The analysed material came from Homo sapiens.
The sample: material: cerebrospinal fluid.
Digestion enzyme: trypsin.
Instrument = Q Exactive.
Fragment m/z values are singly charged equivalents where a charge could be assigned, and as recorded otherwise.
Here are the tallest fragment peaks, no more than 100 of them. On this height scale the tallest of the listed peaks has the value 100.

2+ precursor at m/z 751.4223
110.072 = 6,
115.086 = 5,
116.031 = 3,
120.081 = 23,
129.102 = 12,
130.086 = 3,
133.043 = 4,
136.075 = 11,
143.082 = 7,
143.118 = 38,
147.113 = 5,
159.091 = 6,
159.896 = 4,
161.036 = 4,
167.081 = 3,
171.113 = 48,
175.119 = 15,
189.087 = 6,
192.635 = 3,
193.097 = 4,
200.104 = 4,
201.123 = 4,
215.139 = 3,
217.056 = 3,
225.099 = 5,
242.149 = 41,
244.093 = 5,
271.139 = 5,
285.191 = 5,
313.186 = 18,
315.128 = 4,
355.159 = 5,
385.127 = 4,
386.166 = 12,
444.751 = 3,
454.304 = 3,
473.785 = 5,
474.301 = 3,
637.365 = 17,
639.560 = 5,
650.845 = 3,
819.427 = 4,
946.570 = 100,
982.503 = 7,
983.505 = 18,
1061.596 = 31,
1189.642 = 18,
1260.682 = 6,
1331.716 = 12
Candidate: AVAAQDPVIYSLVR
Assignment confidence: very strong
Modifications: none
Elemental formula: C68H112N18O20
Organism: Homo sapiens
Precursor neutral mass: 1500.830 Da
Order not shown by the fragments: A1-V2, P7-I9, S11-V13
Annotation: 946.57 -> y8; 171.11 -> b2; 242.15 -> b3; 143.12 -> a2; 1061.60 -> y9; 313.19 -> b4; 1189.64 -> y10; 637.37 -> y5; 175.12 -> y1; 386.17 -> int. AAQD; 1331.72 -> y12; 136.08 -> Imm-Y; 143.08 -> int. AA; 1260.68 -> y11; 115.09 -> int. AA-CO; 473.79 -> y8^2; 285.19 -> a4; 244.09 -> int. QD; 271.14 -> int. AAQ; 201.12 -> int. SL; 315.13 -> int. AQD; 200.10 -> int. AQ; 474.30 -> y4